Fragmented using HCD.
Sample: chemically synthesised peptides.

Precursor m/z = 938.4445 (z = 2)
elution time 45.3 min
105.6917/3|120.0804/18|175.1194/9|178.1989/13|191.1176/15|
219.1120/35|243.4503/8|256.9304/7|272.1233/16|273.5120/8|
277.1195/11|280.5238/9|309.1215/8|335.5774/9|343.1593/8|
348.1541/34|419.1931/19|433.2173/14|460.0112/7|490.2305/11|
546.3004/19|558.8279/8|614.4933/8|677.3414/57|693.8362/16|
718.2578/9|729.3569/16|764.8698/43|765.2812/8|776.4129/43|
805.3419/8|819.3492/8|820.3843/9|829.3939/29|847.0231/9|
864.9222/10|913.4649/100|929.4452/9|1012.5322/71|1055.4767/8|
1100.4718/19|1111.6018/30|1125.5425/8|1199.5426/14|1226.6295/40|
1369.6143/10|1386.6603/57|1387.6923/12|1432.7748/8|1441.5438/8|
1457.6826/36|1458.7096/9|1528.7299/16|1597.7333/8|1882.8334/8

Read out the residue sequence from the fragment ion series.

The precursor has m/z 938.4445 and charge 2+, which gives a neutral mass of 1874.874 Da.

Starting from water plus a proton (19.018), the y series reads from the C-terminus:
y1 175.1194: +156.1016 = R
y? 433.2173: +258.0979 = a gap consistent with E + E
y? 546.3004: +113.0831 = L/I
y? 677.3414: +131.0410 = M
y? 776.4129: +99.0715 = V
y? 913.4649: +137.0520 = H
y? 1012.5322: +99.0673 = V
y? 1111.6018: +99.0696 = V
y? 1226.6295: +115.0277 = D
y? 1386.6603: +160.0308 = C(+57.02)
y? 1457.6826: +71.0223 = A
y? 1528.7299: +71.0473 = A
From the last y ion to the whole peptide (MH+): 347.15 = a gap (residues unknown)

b series, N-terminal residue first, counted from a proton (1.007):
b2 219.1120: +218.1047 = perhaps A + F (order unknown)
b3 348.1541: +129.0421 = E
b4 419.1931: +71.0390 = A
b5 490.2305: +71.0374 = A
b7 765.2812: +275.0507 = perhaps C(+57.02) + D (order unknown)
b? 1100.4718: +335.1906 = a gap (residues unknown)
b? 1199.5426: +99.0708 = V

These singly charged ions give only part of the sequence: (218.1047 Da)EAAC[Carbamidomethyl]DVVHVML(258.0979 Da)R. L = Leu or Ile.

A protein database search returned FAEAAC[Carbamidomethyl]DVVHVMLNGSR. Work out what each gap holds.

Gap 218.1047 -> FA (218.106)
Gap 258.0979 -> NGS (258.096)
Whole peptide: calculated 1874.877 Da, measured 1874.874.

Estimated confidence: almost certain, 99%
Assignments: imm(F) = 120.0804 | y1 = 175.1194 | a2 = 191.1176 | b2 = 219.1120 | int. AEA = 272.1233 | int. AEAA = 343.1593 | b3 = 348.1541 | b4 = 419.1931 | y4 = 433.2173 | b5 = 490.2305 | y5 = 546.3004 | y6 = 677.3414 | y12²⁺ = 693.8362 | y13²⁺ = 729.3569 | y14²⁺ = 764.8698 | b7 = 765.2812 | y7 = 776.4129 | y15-H2O²⁺ = 820.3843 | y15²⁺ = 829.3939 | y16²⁺ = 864.9222 | y8 = 913.4649 | parent-H2O²⁺ = 929.4452 | y9 = 1012.5322 | b10 = 1100.4718 | y10 = 1111.6018 | b11 = 1199.5426 | y11 = 1226.6295 | y12-NH3 = 1369.6143 | y12 = 1386.6603 | y13 = 1457.6826 | y14 = 1528.7299 | b15-NH3 = 1597.7333